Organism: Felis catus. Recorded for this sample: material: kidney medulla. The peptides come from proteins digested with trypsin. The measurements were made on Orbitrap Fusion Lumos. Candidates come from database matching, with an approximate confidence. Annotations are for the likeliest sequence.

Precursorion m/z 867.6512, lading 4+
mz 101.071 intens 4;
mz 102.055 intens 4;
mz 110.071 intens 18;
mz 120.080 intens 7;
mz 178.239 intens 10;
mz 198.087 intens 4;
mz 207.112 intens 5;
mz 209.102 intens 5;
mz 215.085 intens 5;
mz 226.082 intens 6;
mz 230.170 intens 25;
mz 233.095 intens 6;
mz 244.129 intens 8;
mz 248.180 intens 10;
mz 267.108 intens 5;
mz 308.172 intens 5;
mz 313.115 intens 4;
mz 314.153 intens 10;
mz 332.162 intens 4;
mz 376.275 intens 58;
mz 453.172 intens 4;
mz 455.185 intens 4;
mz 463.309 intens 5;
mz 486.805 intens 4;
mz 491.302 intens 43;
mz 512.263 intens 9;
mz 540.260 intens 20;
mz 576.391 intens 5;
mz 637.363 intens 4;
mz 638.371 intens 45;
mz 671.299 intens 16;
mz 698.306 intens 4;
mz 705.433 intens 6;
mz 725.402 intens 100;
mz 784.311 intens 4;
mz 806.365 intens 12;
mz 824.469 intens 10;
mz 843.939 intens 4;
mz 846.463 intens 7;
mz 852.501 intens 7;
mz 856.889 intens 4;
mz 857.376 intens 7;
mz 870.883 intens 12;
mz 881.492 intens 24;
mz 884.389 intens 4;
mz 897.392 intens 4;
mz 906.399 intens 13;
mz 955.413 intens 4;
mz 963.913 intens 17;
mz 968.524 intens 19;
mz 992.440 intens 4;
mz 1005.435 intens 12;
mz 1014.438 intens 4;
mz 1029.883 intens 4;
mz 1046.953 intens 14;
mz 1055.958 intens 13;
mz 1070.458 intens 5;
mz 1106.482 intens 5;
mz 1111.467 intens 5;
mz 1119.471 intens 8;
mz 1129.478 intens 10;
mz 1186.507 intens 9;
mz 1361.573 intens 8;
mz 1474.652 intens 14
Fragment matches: 376.275 = y1; 491.302 = y2; 638.371 = y3; 725.402 = y4; 824.469 = y5; 881.492 = y6; 968.524 = y7; 233.095 = b2; 332.162 = b3; 540.260 = b5; 671.299 = b6; 857.376 = b7; 1119.471 = b9; 1361.573 = b11; 1474.652 = b12; 806.365 = b13^2; 870.883 = b14^2; 906.399 = b15^2; 963.913 = b16^2; 1014.438 = b17^2; 1129.478 = b19^2; 1186.507 = b20^2; 215.085 = b2-18; 314.153 = b3-18; 897.392 = b15-18^2; 1005.435 = b17-18^2; 1055.958 = b18-18^2; 512.263 = a5; 209.102 = internal-AH; 244.129 = internal-SGV; 267.108 = internal-HE; 308.172 = internal-VAH; 453.172 = internal-HEAD; 455.185 = internal-HMW; 101.071 = imm Q; 102.055 = imm E; 110.071 = imm H; 120.080 = imm F; 230.170 = intact tag
First choice: MTVAHMWFDNQIHEADTTENQSGVSFDK[TMT6plex] [confident, 99%]
Elemental formula: C147[13C]4H224N39[15N]O50S2
Calculated mass: 3466.5761 Da
Mass error: -0.1 ppm
Cleavages seen: 22 of 27
From protein: Sodium/potassium-transporting ATPase subunit alpha (ATP1A1, A0ABI8A2Q4)
Taxon: Felis catus
Residues the ladder does not order: M1-T2, A4-H5, F8-D9, N10-Q11, T18-E19